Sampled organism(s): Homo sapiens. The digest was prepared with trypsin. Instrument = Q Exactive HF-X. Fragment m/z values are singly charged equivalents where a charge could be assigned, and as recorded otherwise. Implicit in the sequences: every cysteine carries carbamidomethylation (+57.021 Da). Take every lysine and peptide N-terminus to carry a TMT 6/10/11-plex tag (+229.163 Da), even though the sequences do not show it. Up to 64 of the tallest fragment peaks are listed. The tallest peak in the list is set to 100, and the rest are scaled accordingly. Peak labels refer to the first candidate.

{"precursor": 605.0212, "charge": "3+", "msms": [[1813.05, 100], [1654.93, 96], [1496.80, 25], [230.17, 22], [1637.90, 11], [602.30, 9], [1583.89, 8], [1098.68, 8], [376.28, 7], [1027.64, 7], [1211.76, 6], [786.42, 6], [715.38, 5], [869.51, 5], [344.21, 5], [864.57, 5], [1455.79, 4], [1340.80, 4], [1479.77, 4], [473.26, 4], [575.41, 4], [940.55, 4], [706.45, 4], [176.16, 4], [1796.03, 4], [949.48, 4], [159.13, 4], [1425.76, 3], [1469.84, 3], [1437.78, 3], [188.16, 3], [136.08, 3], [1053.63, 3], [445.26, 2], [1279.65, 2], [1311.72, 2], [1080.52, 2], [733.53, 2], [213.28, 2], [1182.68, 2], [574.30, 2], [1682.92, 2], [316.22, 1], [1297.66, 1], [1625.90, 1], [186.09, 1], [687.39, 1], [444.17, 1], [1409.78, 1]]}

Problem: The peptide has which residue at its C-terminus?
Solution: Lysine, written K.

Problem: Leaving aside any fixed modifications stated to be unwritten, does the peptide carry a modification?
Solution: No, there is none to report.

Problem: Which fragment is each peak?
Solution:
- 376.28: y1
- 733.53: y2
- 864.57: y3
- 1027.64: y4
- 1098.68: y5
- 1211.76: y6
- 1340.80: y7
- 1469.84: y8
- 344.21: b1
- 473.26: b2
- 602.30: b3
- 715.38: b4
- 786.42: b5
- 949.48: b6
- 1080.52: b7
- 1437.78: b8
- 316.22: a1
- 445.26: a2
- 574.30: a3
- 687.39: a4
- 1409.78: a8
- 1813.05: precursor
- 136.08: imm Y
- 230.17: intact tag

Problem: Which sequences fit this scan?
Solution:
  NEELAYMKK | 99%